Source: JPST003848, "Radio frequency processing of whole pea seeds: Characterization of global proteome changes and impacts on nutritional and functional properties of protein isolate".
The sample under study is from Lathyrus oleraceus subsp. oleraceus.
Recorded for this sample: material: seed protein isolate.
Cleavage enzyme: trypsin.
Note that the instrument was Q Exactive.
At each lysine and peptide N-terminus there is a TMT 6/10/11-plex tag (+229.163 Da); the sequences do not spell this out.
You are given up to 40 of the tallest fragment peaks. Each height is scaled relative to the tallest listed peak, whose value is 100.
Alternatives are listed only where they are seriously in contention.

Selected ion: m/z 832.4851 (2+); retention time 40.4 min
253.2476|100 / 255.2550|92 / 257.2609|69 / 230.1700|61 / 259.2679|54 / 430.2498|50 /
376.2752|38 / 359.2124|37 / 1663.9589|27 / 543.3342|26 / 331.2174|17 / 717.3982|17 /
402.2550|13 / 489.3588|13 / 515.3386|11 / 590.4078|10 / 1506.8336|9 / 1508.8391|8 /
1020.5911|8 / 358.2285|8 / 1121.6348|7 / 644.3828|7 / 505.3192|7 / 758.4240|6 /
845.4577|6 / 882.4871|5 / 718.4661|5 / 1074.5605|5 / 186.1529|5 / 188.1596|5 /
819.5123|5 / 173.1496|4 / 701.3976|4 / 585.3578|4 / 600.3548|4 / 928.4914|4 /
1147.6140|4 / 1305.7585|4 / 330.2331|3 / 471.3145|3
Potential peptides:
* EAITGGSTQTIK (99%)
PTMs: only the fixed ones | Formula: C66[13C]8H128N16[15N]2O24 | Precursor mass error: -0.1 ppm | Bonds covered: 11 of 11 | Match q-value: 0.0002
Interpreted peaks:
m/z 230.1700: tag ion
m/z 331.2174: a1
m/z 359.2124: b1
m/z 376.2752: y1
m/z 402.2550: a2
m/z 430.2498: b2
m/z 489.3588: y2
m/z 515.3386: a3
m/z 543.3342: b3
m/z 590.4078: y3
m/z 644.3828: b4
m/z 701.3976: b5
m/z 718.4661: y4
m/z 758.4240: b6
m/z 819.5123: y5
m/z 845.4577: b7
m/z 928.4914: b8-H2O
m/z 1020.5911: y8
m/z 1074.5605: b9
m/z 1121.6348: y9
m/z 1305.7585: y11
m/z 1663.9589: precursor